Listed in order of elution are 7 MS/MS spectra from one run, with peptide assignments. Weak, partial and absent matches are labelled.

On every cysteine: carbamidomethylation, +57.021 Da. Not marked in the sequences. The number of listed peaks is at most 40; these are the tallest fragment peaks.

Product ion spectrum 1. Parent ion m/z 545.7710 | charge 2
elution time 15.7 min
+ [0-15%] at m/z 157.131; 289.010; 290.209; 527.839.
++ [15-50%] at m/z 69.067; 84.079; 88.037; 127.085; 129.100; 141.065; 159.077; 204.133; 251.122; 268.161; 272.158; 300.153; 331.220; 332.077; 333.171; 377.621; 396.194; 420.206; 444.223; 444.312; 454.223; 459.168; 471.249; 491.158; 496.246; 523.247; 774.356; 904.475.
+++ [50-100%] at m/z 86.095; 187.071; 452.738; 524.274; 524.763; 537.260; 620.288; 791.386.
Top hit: DAIK(carb)EASEGK - good
PTMs: carbamylation on K4 | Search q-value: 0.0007 | Observed mass: 1089.527 Da
Matched peaks: Imm-K-NH3 at 84.079, Imm-L/I at 86.095, y1-H2O at 129.100, a2 at 159.077, b2 at 187.071, y2 at 204.133, a3 at 272.158, b3 at 300.153, y3 at 333.171, y7++ at 396.194, y4 at 420.206, y8-NH3++ at 444.223, y8++ at 452.738, b4-NH3 at 454.223, b4 at 471.249, prec-NH3++ at 537.260, y6 at 620.288, y7-NH3 at 774.356, y7 at 791.386, y8 at 904.475

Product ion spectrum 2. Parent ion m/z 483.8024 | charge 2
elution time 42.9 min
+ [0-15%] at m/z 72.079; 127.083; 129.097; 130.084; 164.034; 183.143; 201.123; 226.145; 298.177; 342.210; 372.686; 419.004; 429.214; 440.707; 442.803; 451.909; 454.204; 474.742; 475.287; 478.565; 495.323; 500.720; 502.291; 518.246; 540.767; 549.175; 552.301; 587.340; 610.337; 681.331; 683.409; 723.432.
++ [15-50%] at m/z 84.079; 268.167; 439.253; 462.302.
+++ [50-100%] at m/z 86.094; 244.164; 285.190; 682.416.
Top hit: none found
Observed mass: 965.590 Da

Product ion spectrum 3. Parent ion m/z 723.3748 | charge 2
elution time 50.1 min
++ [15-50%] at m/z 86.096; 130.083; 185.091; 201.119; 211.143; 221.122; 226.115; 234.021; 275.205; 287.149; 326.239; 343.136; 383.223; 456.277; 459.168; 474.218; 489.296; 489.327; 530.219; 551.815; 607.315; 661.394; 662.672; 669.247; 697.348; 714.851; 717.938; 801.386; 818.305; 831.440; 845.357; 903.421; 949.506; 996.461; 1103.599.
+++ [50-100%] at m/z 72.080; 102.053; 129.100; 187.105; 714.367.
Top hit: no peptide assigned
Observed mass: 1444.735 Da

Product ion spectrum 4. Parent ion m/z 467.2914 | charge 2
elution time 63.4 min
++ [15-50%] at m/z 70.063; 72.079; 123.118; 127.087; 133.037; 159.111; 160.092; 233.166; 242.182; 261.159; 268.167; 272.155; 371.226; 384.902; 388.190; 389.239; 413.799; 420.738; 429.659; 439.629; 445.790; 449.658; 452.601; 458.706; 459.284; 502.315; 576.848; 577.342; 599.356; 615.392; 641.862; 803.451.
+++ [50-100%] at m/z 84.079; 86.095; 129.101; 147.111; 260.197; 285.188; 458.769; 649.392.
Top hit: LK(carb)FLELK - good
PTMs: carbamylation on K2 | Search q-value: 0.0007 | Observed mass: 932.568 Da
Matched peaks: Imm-K-NH3 at 84.079, Imm-L/I at 86.095, y1-H2O at 129.101, y1 at 147.111, y2 at 260.197, b2-NH3 at 268.167, b2 at 285.188, y3-H2O at 371.226, y3 at 389.239, prec-NH3++ at 458.769, y4 at 502.315, y5 at 649.392, y6-NH3 at 803.451

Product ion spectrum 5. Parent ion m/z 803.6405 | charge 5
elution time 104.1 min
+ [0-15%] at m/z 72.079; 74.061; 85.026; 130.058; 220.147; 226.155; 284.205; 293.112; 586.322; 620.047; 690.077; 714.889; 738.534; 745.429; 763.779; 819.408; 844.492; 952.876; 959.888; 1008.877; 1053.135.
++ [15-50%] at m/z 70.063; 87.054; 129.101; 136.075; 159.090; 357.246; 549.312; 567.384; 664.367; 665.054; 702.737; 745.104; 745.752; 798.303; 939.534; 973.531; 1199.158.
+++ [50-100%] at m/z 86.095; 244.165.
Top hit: KVPVLVHHDKPLAESQVILEYIDETWENYPILPK via the M+1 peak - tentative; or KVPVLVHHNKPLAESQVILEYIDETWENYPILPK via the M+2 peak - speculative; or KVPVLVHHN(deam)KPLAESQVILEYIDETWENYPILPK via the M+1 peak - speculative
Observed mass: 4013.166 Da (M+1 peak)
Matched peaks, assuming the first: Imm-P at 70.063, Imm-V at 72.079, y1++ at 74.061, Imm-L/I at 86.095, Imm-N at 87.054, y1-H2O at 129.101, Imm-Y at 136.075, Imm-W at 159.090, y2-H2O at 226.155, y2 at 244.165, int(EY) at 293.112, y3 at 357.246, y5 at 567.384, b20+++ at 745.104, y7 at 844.492, b17++ at 939.534, y8 at 973.531

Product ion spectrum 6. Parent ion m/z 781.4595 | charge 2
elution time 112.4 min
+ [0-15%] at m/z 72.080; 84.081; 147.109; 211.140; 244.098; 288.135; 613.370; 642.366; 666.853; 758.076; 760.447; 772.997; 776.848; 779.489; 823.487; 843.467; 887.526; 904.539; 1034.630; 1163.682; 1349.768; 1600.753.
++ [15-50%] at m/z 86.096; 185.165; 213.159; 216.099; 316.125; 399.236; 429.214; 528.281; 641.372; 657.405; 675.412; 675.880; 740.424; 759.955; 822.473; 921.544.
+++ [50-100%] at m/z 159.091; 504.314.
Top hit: LVWELVFK(carb)PLFK - good
PTMs: carbamylation on K8 | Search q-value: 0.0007 | Observed mass: 1560.904 Da
Matched peaks: Imm-V at 72.080, Imm-K-NH3 at 84.081, Imm-L/I at 86.096, Imm-W at 159.091, a2 at 185.165, b2 at 213.159, int(WE) at 316.125, b3 at 399.236, y4 at 504.314, b4 at 528.281, a5 at 613.370, b5 at 641.372, y10-NH3++ at 666.853, y5 at 675.412, b6 at 740.424, y6 at 822.473, y7-NH3 at 904.539, y7 at 921.544, y8 at 1034.630, y9 at 1163.682, y10 at 1349.768

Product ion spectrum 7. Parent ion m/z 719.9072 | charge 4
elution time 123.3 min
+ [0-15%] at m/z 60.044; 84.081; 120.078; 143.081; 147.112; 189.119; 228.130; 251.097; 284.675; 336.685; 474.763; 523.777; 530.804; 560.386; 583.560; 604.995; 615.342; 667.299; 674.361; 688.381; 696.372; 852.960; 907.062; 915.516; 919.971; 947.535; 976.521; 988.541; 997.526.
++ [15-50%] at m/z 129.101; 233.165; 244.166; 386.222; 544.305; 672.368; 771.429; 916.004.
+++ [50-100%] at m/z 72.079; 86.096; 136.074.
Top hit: FLKPSVAGFLLQK(carb)ELDYLVGAVSNPK - speculative; or FLK(carb)PSVAGFLLQKELDYLVGAVSNPK - speculative
Observed mass: 2875.600 Da
Matched peaks, assuming the first: Imm-S at 60.044, Imm-V at 72.079, Imm-K-NH3 at 84.081, Imm-L/I at 86.096, Imm-F at 120.078, y1-H2O at 129.101, Imm-Y at 136.074, y1 at 147.112, a2 at 233.165, y2 at 244.166, y7++ at 336.685, y8++ at 386.222, b10++ at 530.804, y5 at 544.305, y6 at 615.342, y7 at 672.368, y8 at 771.429, b16++ at 915.516, b9 at 947.535, b17-NH3++ at 988.541

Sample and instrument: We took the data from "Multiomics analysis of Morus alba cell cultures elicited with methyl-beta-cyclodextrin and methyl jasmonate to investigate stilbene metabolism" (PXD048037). Biological source: Morus alba. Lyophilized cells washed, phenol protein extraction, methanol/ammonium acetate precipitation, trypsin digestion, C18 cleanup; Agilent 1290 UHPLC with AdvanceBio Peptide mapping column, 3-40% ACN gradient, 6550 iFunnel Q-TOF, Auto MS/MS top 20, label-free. Experimental condition: material: suspension culture cells; extract: total protein, phenol extraction, tryptic digest. Digestion protease: trypsin. Peptides were fragmented with CID and the spectra were recorded on 6550 iFunnel Q-TOF LC/MS.